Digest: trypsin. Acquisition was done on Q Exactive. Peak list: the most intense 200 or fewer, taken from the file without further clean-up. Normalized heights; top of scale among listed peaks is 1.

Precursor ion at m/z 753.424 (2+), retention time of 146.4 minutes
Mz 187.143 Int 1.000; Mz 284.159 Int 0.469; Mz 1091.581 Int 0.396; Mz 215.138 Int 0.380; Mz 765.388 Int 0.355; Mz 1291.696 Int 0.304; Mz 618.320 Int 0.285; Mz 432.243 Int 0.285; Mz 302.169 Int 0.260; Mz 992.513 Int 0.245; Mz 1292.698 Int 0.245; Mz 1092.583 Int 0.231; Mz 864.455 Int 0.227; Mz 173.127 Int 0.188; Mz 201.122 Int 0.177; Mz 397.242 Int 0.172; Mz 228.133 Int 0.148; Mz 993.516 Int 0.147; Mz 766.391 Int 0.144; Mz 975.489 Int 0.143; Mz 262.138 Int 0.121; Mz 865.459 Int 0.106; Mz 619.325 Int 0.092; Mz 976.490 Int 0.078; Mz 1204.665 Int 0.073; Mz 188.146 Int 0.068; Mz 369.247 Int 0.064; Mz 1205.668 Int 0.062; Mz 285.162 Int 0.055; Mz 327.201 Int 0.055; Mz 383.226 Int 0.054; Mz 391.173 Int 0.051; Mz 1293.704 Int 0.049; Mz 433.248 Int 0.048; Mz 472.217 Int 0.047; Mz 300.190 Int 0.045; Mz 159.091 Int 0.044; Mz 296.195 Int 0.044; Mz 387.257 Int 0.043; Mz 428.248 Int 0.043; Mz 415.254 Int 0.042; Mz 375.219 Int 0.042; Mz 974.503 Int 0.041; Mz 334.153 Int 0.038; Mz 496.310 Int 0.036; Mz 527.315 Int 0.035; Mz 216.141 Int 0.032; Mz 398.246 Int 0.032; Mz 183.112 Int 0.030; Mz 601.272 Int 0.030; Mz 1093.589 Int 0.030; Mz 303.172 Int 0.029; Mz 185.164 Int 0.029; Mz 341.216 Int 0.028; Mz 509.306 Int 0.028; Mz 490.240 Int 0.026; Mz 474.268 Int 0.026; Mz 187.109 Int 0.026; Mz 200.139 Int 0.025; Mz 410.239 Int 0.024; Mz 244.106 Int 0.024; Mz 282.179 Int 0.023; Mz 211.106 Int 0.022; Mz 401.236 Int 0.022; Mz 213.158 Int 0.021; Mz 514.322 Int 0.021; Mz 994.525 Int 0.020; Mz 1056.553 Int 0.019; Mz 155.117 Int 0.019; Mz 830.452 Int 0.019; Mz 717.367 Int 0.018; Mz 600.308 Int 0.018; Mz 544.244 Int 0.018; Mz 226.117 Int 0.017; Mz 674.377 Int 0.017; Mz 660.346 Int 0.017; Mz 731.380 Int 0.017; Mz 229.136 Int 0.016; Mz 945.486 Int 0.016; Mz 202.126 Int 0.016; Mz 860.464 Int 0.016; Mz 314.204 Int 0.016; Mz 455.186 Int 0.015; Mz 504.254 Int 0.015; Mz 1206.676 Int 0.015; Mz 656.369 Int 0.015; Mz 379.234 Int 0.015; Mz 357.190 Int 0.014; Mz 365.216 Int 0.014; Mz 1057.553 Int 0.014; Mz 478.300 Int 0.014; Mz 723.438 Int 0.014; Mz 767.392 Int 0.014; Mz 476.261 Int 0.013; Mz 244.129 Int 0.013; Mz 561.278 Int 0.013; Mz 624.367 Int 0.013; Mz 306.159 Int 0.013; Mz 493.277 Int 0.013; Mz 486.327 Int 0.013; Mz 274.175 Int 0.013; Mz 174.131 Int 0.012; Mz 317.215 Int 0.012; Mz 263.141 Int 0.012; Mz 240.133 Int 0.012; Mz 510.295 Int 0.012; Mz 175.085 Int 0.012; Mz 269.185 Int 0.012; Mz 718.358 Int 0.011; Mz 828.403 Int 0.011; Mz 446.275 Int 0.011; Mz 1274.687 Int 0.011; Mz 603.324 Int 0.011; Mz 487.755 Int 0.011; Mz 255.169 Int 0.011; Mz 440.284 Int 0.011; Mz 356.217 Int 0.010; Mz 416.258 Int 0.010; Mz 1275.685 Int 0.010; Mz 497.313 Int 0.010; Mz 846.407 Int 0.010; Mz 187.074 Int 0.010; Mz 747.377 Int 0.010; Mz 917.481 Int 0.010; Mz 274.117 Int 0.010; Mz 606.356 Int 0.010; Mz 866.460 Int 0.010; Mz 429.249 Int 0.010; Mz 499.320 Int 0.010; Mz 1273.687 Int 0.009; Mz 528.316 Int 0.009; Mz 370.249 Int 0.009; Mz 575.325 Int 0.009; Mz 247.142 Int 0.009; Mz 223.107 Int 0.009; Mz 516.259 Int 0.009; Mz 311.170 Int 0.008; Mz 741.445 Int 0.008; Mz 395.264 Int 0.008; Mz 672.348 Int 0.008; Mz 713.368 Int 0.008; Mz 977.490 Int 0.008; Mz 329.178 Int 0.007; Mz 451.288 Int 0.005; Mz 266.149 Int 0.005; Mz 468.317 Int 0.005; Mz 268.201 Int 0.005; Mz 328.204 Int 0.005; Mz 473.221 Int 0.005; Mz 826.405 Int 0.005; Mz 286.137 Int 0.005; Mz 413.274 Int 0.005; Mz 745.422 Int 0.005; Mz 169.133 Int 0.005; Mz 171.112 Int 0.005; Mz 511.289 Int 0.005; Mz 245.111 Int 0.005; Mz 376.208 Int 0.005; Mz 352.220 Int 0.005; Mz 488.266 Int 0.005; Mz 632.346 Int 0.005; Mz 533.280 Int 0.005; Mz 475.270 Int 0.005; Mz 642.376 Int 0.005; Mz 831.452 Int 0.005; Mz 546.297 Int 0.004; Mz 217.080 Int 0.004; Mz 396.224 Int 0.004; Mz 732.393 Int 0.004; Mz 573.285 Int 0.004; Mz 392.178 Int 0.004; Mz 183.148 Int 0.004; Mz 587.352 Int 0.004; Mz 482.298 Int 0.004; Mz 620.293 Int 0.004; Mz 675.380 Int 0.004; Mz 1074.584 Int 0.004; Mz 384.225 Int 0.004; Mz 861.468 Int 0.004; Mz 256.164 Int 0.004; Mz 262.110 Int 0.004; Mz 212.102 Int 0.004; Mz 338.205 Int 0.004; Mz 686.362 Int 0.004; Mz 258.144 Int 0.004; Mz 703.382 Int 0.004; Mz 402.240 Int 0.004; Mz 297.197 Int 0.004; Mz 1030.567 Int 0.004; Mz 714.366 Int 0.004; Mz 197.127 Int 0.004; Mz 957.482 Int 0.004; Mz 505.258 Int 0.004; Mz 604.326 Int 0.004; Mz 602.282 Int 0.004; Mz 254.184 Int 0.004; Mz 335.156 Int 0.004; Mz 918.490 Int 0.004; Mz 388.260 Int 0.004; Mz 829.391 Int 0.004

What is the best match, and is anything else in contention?
TLSIVQVFWGLDK 99%

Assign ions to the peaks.
159.091 = imm W, 171.112 = int(GL), 173.127 = int(LS-CO), 174.131 = int(LS-CO) iso1, 183.112 = int(LS-H2O), 185.164 = int(IV-CO), 187.143 = a2, 188.146 = a2 iso1, 197.127 = b2-H2O, 200.139 = int(VQ-CO), 201.122 = int(LS), 202.126 = int(LS) iso1, 213.158 = int(IV), 215.138 = b2, 216.141 = b2 iso1, 228.133 = int(VQ), 229.136 = int(VQ) iso1, 244.106 = int(WG), 244.129 = y2-H2O, 245.111 = int(WG) iso1, 247.142 = int(VF), 262.138 = y2, 263.141 = y2 iso1, 274.175 = a3, 282.179 = int(SIV-H2O), 284.159 = b3-H2O, 285.162 = b3-H2O iso1, 286.137 = int(GLD), 296.195 = int(LSI-H2O), 297.197 = int(LSI-H2O) iso1, 300.190 = int(SIV), 302.169 = b3, 303.172 = b3 iso1, 306.159 = int(FW-CO), 314.204 = int(LSI), 327.201 = int(VQV), 328.204 = int(VQV) iso1, 334.153 = int(FW), 335.156 = int(FW) iso1, 341.216 = int(IVQ), 357.190 = int(WGL), 375.219 = y3, 387.257 = a4, 388.260 = a4 iso1, 391.173 = int(FWG), 392.178 = int(FWG) iso1, 397.242 = b4-H2O, 398.246 = b4-H2O iso1, 413.274 = int(LSIV), 415.254 = b4, 416.258 = b4 iso1, 428.248 = int(SIVQ), 429.249 = int(SIVQ) iso1, 432.243 = y4, 433.248 = y4 iso1, 440.284 = int(IVQV), 472.217 = int(WGLD), 473.221 = int(WGLD) iso1, 474.268 = int(VQVF), 475.270 = int(VQVF) iso1, 486.327 = a5, 487.755 = y8-H2O++, 490.240 = int(VFWG), 496.310 = b5-H2O, 497.313 = b5-H2O iso1, 504.254 = int(FWGL), 505.258 = int(FWGL) iso1, 514.322 = b5, 546.297 = y9++, 561.278 = int(QVFW), 600.308 = y5-H2O, 618.320 = y5, 619.325 = y5 iso1, 624.367 = b6-H2O, 642.376 = b6, 723.438 = b7-H2O, 741.445 = b7, 747.377 = y6-H2O, 765.388 = y6, 766.391 = y6 iso1, 767.392 = y6 iso2, 864.455 = y7, 865.459 = y7 iso1, 866.460 = y7 iso2, 974.503 = y8-H2O, 975.489 = y8-NH3, 976.490 = y8-NH3 iso1, 977.490 = y8-NH3 iso2, 992.513 = y8, 993.516 = y8 iso1, 994.525 = y8 iso2, 1074.584 = b9, 1091.581 = y9, 1092.583 = y9 iso1, 1093.589 = y9 iso2, 1204.665 = y10, 1205.668 = y10 iso1, 1206.676 = y10 iso2, 1273.687 = y11-H2O, 1274.687 = y11-H2O iso1, 1275.685 = y11-H2O iso2, 1291.696 = y11, 1292.698 = y11 iso1, 1293.704 = y11 iso2